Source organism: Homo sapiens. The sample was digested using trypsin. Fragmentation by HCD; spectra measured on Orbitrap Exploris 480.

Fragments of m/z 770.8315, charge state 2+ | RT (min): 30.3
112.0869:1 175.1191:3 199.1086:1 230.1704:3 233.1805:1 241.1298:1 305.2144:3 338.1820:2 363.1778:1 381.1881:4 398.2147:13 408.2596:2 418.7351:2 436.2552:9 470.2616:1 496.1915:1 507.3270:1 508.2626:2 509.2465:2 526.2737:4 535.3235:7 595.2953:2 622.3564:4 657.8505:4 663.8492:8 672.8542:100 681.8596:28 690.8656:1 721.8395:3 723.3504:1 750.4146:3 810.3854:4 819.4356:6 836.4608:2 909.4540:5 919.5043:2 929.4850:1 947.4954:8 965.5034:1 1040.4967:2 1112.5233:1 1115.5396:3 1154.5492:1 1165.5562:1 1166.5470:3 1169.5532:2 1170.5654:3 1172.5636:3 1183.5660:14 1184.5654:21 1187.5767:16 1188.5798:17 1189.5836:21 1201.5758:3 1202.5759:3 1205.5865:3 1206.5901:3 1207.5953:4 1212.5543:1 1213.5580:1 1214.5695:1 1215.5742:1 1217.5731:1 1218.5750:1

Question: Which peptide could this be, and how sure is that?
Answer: (tmtpro)-MVSQS(ph)QPGS(ph)R
ID confidence: 99%
Other contenders: none in contention

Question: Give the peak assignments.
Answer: y4-98 398.2147, b1 436.2552, b6-98 947.4954, b2 535.3235, b5-98 819.4356, y5-98 526.2737, b3 622.3564, precursor-98^2+ 721.8395, b4 750.4146, y1 175.1191, tag ion 305.2144, a1 408.2596, y4 496.1915, R-17 immonium 112.0869, a2 507.3270

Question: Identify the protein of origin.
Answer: CLIP-associating protein 2 (CLASP2, O75122), residues 451 to 460.

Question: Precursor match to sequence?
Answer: m/z (calc) = 770.8312; error = +0.4 ppm.

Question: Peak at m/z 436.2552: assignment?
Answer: The peak at m/z 436.2552 comes from b1, that is, the first residue (M), charge 1+.